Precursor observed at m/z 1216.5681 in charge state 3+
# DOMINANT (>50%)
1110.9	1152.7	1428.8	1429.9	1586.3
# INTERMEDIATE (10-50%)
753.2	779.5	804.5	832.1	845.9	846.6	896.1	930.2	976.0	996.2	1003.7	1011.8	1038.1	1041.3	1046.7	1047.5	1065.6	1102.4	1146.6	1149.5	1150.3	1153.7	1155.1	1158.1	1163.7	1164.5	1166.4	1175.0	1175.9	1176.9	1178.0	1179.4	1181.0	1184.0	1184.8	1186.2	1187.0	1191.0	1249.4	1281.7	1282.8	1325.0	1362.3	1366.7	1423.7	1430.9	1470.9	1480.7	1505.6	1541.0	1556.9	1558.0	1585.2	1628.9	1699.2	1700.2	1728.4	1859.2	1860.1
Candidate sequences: not identified
Precursor neutral mass: 3646.682 Da

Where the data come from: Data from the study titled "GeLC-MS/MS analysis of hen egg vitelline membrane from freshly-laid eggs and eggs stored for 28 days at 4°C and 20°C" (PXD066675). In terms of species, the sample is from Gallus gallus. Proteolysis was carried out with trypsin. Mass spectrometer: LTQ Orbitrap Velos. MS2 resolution: low (0.5 m/z tolerance).